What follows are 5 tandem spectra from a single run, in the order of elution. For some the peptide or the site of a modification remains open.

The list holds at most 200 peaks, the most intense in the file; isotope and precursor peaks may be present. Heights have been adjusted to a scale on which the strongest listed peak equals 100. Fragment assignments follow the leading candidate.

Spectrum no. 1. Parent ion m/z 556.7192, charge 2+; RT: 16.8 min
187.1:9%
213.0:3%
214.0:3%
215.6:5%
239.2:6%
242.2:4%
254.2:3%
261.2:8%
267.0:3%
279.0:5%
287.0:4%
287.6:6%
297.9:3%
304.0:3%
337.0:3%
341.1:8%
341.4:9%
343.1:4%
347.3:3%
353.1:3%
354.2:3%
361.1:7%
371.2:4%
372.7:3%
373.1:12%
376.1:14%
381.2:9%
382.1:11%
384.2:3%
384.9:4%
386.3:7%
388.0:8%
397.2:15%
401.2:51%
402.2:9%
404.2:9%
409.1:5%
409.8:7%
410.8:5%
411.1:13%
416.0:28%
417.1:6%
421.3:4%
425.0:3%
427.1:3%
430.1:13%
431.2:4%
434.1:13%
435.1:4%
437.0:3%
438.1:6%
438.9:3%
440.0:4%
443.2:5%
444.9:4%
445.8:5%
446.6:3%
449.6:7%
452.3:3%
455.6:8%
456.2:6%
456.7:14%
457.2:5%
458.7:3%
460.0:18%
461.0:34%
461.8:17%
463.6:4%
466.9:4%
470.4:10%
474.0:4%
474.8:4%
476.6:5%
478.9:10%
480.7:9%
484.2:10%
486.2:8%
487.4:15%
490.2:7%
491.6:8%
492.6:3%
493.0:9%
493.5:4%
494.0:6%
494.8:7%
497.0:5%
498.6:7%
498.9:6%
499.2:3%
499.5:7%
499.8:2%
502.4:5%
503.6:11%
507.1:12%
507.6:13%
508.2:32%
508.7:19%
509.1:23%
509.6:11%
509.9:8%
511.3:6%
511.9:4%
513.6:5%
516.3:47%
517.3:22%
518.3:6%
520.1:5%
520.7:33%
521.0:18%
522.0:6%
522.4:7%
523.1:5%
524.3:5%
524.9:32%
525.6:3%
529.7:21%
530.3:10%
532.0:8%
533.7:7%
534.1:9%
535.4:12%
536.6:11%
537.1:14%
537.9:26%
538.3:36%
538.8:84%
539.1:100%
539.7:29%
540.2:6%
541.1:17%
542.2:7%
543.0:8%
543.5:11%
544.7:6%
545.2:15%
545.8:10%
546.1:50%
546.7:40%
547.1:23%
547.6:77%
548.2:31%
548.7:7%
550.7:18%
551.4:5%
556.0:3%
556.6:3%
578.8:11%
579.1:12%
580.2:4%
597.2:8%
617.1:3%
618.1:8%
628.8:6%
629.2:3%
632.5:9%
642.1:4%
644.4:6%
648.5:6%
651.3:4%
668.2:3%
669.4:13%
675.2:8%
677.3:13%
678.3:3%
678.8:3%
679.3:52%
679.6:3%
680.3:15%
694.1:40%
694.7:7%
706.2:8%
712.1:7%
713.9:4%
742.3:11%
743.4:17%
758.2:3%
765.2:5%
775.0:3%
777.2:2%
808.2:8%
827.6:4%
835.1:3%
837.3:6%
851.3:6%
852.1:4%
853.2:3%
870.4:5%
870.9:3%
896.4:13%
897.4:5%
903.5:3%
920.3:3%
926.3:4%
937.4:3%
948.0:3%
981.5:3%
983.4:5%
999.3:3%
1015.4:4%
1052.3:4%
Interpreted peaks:
ion	m/z
y3	401.2
y4	516.3
y5	679.3
y7	896.4
y8	983.4
b4	434.1
b5	597.2
b4-18	416.0
b5-18	579.1
b6-18	694.1
precursor-18^2+	547.6
y3 isotope	402.2
b4 isotope	435.1
y4 isotope	517.3
y7 isotope	897.4
Candidate: ESNCYDPER
Posterior probability: 0.95
Could also be: n/a
Matched intensity: 18%

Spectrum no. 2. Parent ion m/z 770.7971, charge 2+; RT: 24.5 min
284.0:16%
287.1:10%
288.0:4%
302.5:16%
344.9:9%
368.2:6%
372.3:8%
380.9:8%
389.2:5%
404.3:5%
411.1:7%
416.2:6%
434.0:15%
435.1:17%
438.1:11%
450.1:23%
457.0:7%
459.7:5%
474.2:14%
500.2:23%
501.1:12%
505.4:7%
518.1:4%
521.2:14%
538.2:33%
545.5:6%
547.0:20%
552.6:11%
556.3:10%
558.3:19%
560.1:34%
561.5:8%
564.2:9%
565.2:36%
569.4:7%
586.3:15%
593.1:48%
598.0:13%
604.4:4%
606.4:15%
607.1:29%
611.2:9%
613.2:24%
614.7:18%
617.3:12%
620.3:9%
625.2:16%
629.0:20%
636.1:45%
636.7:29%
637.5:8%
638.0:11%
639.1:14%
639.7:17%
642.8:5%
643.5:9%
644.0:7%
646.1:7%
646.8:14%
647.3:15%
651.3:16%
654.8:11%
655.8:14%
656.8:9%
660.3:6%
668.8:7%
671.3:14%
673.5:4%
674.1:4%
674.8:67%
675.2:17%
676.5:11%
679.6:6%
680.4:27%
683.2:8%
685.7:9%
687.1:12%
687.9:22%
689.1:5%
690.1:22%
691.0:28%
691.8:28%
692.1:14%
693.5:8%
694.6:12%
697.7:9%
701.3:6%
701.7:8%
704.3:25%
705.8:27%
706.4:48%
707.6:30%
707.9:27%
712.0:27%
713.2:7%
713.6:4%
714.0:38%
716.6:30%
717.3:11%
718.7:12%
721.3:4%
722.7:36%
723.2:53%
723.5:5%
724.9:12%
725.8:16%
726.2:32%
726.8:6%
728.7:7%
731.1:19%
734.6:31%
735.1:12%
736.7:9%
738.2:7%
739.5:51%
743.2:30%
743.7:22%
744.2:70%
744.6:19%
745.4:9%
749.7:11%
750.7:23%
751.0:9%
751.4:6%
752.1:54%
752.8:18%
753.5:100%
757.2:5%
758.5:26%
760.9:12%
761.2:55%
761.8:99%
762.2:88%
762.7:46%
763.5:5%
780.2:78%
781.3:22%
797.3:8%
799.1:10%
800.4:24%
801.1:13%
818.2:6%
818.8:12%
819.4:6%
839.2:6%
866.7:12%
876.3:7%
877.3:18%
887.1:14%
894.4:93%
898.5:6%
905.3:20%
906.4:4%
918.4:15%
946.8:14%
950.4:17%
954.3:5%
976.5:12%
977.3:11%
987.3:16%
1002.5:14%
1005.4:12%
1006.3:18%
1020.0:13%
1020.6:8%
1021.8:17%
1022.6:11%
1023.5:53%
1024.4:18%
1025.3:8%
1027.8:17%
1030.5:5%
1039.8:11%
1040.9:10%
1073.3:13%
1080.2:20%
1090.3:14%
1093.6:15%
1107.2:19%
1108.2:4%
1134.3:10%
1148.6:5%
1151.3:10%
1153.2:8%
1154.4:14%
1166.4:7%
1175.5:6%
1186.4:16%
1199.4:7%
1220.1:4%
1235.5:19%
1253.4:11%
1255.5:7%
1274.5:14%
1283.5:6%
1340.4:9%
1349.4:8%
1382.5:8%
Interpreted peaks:
ion	m/z
y2	287.1
y3	434.0
y4	521.2
y5	636.1
y6	723.2
y7	780.2
y8	894.4
y9	1023.5
y11	1253.4
y12	1382.5
b4	389.2
b5	518.1
b6	647.3
b7	761.2
b8	818.2
b9	905.3
y3-18	416.2
y8-18	876.3
y10-18	1134.3
b5-18	500.2
b7-18	743.2
b7-17	744.2
b11-17	1090.3
precursor-18^2+	761.8
y7 isotope	781.3
b9 isotope	906.4
y9 isotope	1024.4
Candidate: ASETEENGSDSFMH
Posterior probability: 0.99
Could also be: n/a
Matched intensity: 23% | Taxon: Mus musculus

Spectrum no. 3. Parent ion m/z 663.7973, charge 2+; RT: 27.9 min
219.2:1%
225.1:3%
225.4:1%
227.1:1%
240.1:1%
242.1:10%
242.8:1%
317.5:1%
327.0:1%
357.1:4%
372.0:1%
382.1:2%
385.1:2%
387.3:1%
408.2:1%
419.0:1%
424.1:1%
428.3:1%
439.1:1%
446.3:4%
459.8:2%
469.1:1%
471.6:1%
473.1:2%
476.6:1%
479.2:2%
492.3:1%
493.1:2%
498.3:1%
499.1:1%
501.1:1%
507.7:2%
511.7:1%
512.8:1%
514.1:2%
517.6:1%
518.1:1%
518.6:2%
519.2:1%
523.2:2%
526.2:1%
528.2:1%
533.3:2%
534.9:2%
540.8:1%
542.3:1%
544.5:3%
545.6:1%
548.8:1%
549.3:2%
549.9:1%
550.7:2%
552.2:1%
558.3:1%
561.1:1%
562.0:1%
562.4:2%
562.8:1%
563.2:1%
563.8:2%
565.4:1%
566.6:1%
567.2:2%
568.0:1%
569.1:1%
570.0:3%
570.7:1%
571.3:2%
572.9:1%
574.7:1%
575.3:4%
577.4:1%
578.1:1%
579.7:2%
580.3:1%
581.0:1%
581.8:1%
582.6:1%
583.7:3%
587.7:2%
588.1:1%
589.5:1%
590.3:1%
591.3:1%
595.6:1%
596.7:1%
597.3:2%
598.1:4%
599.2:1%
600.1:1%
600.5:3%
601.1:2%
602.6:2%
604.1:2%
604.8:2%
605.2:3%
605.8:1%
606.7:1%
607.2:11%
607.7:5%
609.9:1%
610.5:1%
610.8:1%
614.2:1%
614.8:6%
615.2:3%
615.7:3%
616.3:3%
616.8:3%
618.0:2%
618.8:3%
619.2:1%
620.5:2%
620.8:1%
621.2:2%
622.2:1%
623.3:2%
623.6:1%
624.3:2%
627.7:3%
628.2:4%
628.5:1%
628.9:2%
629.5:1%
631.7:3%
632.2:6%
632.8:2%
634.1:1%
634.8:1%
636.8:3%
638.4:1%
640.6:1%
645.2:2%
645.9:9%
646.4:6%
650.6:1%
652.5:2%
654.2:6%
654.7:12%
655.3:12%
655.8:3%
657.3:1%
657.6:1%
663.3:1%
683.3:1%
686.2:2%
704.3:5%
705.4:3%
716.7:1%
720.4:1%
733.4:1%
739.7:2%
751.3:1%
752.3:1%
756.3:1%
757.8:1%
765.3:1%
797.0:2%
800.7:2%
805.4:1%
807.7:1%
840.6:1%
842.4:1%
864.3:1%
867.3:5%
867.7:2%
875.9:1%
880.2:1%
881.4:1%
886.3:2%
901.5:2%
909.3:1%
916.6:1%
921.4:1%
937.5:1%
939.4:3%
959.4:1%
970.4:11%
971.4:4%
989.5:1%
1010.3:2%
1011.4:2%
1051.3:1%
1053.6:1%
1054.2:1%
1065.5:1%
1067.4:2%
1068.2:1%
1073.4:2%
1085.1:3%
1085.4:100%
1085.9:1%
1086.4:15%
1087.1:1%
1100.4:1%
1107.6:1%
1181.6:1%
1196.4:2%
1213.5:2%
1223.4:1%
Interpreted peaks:
ion	m/z
y4	446.3
y5	575.3
y6	704.3
y7	867.3
y8	970.4
y9	1085.4
y10	1213.5
y10^2+	607.2
b2	242.1
b3	357.1
b8	1010.3
y6-18	686.2
b2-17	225.1
b5-18	605.2
precursor-18^2+	654.7
y6 isotope	705.4
y8 isotope	971.4
b8 isotope	1011.4
Candidate: IQDCYEEEGLK
Posterior probability: 0.99
Could also be: n/a
Matched intensity: 38% | Taxon: Mus musculus

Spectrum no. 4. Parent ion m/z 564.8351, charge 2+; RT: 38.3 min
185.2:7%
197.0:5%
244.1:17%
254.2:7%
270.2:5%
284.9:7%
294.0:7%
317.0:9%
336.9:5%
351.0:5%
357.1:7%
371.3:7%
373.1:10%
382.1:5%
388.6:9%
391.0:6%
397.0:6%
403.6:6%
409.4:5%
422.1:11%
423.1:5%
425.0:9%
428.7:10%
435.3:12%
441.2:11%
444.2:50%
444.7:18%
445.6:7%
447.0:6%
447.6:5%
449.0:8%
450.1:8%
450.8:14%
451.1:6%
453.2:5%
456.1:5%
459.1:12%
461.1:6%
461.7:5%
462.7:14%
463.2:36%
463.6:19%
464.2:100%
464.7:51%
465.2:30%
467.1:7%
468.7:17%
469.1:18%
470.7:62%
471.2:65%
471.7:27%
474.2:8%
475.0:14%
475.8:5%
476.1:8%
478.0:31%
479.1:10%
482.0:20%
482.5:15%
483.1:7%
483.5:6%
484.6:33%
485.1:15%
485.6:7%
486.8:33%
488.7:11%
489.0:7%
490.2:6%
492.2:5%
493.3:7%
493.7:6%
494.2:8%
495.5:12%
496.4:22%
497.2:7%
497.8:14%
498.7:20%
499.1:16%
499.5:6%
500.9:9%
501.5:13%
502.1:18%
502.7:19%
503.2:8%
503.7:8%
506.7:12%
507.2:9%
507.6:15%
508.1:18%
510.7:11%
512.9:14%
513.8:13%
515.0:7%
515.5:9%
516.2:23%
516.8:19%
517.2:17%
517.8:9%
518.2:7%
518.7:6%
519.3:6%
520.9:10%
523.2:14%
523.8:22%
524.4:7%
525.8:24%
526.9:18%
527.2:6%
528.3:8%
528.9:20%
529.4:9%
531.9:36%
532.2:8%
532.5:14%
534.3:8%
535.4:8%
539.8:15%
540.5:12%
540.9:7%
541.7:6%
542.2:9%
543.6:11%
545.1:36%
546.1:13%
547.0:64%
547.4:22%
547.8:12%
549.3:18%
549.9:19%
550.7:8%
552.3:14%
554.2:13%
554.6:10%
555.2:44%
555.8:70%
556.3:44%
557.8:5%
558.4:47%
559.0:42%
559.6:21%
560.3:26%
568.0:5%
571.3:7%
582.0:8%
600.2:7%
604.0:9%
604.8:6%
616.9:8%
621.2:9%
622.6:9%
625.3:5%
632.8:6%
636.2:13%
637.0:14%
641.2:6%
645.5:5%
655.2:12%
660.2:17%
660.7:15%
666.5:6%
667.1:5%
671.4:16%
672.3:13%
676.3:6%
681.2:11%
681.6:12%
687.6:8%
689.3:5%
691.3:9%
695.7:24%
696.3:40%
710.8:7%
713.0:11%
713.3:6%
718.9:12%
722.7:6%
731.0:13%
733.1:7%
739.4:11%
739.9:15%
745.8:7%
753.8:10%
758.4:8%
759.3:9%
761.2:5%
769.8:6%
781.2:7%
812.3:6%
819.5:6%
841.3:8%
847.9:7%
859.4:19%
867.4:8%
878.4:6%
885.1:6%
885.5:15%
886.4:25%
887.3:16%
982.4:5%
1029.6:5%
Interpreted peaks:
ion	m/z
y2	244.1
y4	471.2
y5	558.4
y6	671.4
y8	859.4
y9^2+	486.8
y10	1029.6
b3	270.2
b4	371.3
b6	571.3
b9	885.5
precursor-18^2+	555.8
Candidate: VGLTSISNLPK
Posterior probability: 0.60
Could also be: n/a

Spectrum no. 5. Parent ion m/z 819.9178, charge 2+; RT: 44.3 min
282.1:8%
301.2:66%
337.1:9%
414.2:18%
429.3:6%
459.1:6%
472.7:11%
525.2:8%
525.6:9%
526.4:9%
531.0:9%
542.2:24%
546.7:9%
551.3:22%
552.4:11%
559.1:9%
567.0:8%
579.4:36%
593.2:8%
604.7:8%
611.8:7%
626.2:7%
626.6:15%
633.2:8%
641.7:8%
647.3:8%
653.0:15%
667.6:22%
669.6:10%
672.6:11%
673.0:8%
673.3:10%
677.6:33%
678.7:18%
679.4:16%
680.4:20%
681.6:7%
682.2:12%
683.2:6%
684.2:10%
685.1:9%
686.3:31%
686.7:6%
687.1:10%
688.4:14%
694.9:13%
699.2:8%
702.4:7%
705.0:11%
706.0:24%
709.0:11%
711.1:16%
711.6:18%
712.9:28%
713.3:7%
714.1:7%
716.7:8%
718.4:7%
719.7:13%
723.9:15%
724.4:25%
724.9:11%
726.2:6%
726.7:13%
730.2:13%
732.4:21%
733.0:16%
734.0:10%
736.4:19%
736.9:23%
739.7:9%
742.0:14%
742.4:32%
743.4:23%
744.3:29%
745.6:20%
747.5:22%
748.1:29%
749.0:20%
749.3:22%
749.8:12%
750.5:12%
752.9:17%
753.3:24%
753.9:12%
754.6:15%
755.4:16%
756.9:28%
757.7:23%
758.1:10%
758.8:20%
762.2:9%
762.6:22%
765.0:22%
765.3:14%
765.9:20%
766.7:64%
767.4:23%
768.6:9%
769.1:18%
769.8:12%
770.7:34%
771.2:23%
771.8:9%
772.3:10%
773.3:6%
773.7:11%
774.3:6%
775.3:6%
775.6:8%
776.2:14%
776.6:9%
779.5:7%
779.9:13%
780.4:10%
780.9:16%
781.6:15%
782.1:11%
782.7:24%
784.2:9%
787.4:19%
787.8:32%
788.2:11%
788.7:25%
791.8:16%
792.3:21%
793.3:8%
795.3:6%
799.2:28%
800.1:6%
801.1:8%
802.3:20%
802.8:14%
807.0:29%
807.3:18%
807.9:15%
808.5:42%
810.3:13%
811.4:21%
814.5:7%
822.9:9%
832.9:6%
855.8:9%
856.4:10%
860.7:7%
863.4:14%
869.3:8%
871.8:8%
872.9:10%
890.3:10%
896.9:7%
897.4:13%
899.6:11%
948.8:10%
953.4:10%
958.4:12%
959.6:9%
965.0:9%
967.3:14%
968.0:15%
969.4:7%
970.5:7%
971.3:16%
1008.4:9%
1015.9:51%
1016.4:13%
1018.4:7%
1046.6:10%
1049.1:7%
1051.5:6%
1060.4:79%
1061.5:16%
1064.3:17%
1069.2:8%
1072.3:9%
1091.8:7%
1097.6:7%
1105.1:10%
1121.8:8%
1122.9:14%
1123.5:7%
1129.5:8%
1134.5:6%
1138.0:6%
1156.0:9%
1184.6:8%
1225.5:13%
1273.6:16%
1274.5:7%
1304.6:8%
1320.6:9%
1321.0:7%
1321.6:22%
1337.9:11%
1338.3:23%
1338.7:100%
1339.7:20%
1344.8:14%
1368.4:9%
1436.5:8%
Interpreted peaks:
ion	m/z
y3	301.2
y4	414.2
y5	542.2
y7	755.4
y8	856.4
y10	1060.4
y13	1273.6
y14	1344.8
y14^2+	673.0
b6	579.4
b7	682.2
b11	1097.6
b12	1225.5
b13	1338.7
y5-17	525.2
b8-18	765.3
a6	551.3
b7 isotope	683.2
y10 isotope	1061.5
y13 isotope	1274.5
b13 isotope	1339.7
Candidate: FFAGGVCTTNVQIPGK
Posterior probability: 0.99
Could also be: n/a
Matched intensity: 17% | Taxon: Mus musculus

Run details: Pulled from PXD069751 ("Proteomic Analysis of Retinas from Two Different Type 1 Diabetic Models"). The sample was prepared from Mus musculus. Sample details: material: retina. The proteins were cleaved with trypsin. Instrument and fragmentation method: Orbitrap Eclipse, CID. Low-resolution MS/MS; allow 0.5 m/z on fragment masses.